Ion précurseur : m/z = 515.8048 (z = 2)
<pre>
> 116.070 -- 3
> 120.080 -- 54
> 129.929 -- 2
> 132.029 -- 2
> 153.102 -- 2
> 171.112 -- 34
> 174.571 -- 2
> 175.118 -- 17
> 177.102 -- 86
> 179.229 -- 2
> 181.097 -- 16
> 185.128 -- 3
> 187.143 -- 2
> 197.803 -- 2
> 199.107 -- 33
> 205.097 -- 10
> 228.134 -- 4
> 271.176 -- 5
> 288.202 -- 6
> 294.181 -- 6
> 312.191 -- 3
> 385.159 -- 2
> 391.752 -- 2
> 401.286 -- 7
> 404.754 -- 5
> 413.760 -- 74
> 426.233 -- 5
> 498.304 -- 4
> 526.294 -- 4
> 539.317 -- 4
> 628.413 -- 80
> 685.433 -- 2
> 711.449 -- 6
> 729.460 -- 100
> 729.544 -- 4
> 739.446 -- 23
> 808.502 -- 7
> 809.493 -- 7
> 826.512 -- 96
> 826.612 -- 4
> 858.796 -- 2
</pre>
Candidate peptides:
1) GFPTINILR	high, 99%
PTMs: none
Chemical formula: C48H79N13O12
Theoretical neutral mass: 1029.5971 Da
Bond coverage: 6 of 8
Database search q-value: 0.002
Organism: Glycine max
Measured neutral mass: 1029.595 Da
Order taken from the database: G1-F2, I5-N6
Fragment ions:
ion	m/z
Imm-F	120.080
int(PT-CO)	171.112
y1+	175.118
a2+	177.102
int(PT-H2O)	181.097
int(PT)	199.107
b2+	205.097
int(IN)	228.134
y2-NH3+	271.176
y2+	288.202
int(PTI-H2O)	294.181
int(PTI)	312.191
y3+	401.286
y7-H2O++	404.754
y7++	413.760
int(PTIN)	426.233
y4-NH3+	498.304
int(PTINI)	539.317
y5+	628.413
y6-H2O+	711.449
y6+	729.460
y7-H2O+	808.502
y7-NH3+	809.493
y7+	826.512

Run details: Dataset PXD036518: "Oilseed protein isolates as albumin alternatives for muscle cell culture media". Sample details: organism: Glycine max; material: soybean protein isolate; extract: alkaline extraction, acid precipitation, soluble at pH 7.2, ultrafiltration 3 kDa. Digestion protease: trypsin. Spectra from Orbitrap Exploris 480, fragmentation method HCD.